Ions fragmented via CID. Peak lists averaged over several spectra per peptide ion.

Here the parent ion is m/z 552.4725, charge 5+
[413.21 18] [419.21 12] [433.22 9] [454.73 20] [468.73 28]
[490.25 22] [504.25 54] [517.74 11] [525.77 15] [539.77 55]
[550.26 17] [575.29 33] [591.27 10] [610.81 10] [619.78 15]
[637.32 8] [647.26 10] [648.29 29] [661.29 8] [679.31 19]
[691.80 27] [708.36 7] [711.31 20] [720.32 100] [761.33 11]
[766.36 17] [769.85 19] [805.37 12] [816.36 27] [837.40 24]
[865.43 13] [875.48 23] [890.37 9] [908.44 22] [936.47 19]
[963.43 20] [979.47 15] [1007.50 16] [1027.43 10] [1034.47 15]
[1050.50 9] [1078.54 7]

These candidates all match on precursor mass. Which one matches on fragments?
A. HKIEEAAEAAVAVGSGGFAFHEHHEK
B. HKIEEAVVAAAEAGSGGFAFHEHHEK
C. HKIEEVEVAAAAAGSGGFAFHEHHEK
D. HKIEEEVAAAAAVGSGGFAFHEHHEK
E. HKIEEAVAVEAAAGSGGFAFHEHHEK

HKIEEEVAAAAAVGSGGFAFHEHHEK, choice D.

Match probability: 0.99
Assigned peaks:
720.32: y13^2+
539.77: b10^2+
504.25: b9^2+
575.29: b11^2+
648.29: y11^2+
468.73: b8^2+
816.36: y6
691.80: y12^2+
711.31: y13-18^2+
963.43: y7
936.47: b8
769.85: y14^2+
679.31: y5
413.21: y3
550.26: y4
766.36: b6
1007.50: b9
619.78: y10^2+
1034.47: y8
865.43: b7
805.37: y15^2+
761.33: y14-17^2+
517.74: y8^2+
591.27: y9^2+
610.81: b12^2+
433.22: b7^2+
661.29: y5-18
637.32: b5
1078.54: b10